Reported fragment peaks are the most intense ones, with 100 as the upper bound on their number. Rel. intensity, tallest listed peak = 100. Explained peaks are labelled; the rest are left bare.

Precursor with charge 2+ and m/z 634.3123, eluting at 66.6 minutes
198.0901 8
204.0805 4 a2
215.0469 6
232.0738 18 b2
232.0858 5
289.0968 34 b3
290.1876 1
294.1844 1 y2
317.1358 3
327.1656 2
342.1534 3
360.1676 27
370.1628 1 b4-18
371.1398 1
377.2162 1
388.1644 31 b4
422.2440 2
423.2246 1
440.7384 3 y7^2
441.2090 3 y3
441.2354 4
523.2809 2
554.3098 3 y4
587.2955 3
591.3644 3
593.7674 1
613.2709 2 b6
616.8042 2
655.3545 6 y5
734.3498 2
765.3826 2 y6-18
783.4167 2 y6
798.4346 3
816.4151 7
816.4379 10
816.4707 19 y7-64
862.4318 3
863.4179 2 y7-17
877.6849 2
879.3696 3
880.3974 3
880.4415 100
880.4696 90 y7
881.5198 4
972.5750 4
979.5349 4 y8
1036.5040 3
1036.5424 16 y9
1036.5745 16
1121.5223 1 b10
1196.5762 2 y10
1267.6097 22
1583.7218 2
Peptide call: AC[Carbamidomethyl]GVPQTLM[Oxidation]FK
P(correct): 99%
Close rivals: -
Mods: carbamidomethylation on C2 and oxidation on M9
Chemical formula: C55H90N14O16S2
Theoretical neutral mass: 1266.6101 Da
Mass error: -0.0 ppm
Share of listed intensity explained: 48%
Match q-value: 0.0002
Taxon: Fasciola hepatica
Measured neutral mass: 1266.610 Da

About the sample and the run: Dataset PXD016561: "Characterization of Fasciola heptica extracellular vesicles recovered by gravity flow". Sample from Fasciola hepatica. Proteolytic enzyme: trypsin.